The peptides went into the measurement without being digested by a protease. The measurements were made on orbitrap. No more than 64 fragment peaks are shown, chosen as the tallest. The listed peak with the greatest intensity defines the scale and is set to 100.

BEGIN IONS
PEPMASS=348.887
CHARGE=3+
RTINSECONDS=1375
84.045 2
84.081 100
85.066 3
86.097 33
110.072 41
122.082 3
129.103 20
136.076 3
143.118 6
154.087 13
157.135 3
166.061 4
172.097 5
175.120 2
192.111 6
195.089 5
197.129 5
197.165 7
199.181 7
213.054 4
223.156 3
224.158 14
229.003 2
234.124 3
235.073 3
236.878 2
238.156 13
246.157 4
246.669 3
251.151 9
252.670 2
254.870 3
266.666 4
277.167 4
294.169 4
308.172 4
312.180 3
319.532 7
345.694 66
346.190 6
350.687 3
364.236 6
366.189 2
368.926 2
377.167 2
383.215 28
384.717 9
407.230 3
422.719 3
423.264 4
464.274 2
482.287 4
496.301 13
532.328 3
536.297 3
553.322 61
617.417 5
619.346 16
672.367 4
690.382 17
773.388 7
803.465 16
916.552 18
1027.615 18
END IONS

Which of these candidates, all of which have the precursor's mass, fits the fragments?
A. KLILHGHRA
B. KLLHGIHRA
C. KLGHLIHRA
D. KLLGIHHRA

Result: B, KLLHGIHRA. The matched b and y ions number 7 for A, 11 for B, 6 for C and 7 for D.

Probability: 99%
Ion assignments:
| m/z | ion |
|---|---|
| 84.08 | imm. K-NH3 |
| 86.10 | imm. L/I |
| 110.07 | imm. H |
| 192.11 | y3 2+ |
| 195.09 | internal HG |
| 223.16 | internal LH-CO |
| 238.16 | b4-NH3 2+ |
| 246.16 | y2 |
| 246.67 | b4 2+ |
| 251.15 | internal LH |
| 266.67 | b5-NH3 2+ |
| 277.17 | y5 2+ |
| 294.17 | internal HR |
| 308.17 | internal LHG |
| 345.69 | y6 2+ |
| 364.24 | internal LLH |
| 366.19 | y3-NH3 |
| 383.22 | y3 |
| 464.27 | internal GIHR |
| 496.30 | y4 |
| 532.33 | b5-NH3 |
| 536.30 | y5-NH3 |
| 553.32 | y5 |
| 690.38 | y6 |
| 803.47 | y7 |
| 916.55 | y8 |